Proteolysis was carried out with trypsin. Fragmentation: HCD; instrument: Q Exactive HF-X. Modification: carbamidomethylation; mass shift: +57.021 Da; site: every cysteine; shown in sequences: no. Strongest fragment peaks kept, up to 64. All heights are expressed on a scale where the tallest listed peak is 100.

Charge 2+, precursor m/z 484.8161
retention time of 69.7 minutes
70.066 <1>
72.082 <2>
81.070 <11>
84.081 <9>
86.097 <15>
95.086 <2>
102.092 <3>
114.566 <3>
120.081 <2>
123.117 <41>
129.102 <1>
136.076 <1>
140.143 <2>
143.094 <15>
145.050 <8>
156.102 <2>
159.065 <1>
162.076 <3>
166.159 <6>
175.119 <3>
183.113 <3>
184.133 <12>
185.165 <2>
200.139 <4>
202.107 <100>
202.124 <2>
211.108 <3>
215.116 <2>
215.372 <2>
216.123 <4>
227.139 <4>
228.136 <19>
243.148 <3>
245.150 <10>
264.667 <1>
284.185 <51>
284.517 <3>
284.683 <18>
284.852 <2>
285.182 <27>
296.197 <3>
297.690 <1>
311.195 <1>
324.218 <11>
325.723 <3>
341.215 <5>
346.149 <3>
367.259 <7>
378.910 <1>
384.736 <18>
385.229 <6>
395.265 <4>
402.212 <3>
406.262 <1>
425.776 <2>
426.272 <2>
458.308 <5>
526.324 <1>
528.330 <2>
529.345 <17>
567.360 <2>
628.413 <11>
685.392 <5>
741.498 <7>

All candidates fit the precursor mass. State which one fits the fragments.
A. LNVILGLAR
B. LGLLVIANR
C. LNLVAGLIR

LNLVAGLIR, candidate C. Matched b and y ions per candidate: 4 for A, 1 for B and 7 for C.

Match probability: 99%
Assigned peaks: [(72.08, "imm(V)"), (86.10, "imm(L/I)"), (175.12, "y1"), (200.14, "a2"), (211.11, "b2-NH3"), (228.14, "b2"), (341.22, "b3"), (458.31, "y4"), (529.35, "y5"), (628.41, "y6"), (741.50, "y7")]